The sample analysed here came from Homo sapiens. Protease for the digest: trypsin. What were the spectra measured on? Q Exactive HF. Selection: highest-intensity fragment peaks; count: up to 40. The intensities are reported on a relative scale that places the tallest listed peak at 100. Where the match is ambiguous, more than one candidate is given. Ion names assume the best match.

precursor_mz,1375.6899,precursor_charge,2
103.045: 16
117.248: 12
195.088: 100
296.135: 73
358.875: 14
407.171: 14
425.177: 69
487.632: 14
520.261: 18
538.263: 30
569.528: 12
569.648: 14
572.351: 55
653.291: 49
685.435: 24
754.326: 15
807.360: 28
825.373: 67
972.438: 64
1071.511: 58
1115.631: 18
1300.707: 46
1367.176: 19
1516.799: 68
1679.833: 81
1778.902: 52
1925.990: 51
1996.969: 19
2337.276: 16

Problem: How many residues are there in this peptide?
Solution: 26 amino acid residues.

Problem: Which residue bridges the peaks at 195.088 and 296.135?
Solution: Gap of 101.047 observed, consistent with residue mass 101.048 for threonine (T).

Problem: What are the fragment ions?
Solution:
572.351  y6
685.435  y7
1115.631  y11
1300.707  y13
1516.799  y15
1679.833  y16
1778.902  y17
1925.990  y18
195.088  b2
296.135  b3
425.177  b4
538.263  b5
653.291  b6
754.326  b7
825.373  b8
972.438  b9
1071.511  b10
407.171  b4-H2O
520.261  b5-H2O
807.360  b8-H2O
1367.176  prec-NH3++

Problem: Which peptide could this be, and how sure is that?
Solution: GHTEIDTAFVYSEGQSETILGGLGLR (near certain)

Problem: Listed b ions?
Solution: b2, b3, b4, b5, b6, b7, b8, b9 and b10.

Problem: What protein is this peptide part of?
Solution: Aldo-keto reductase family 7 member A3 (AKR7A3, O95154), residues 39 to 64.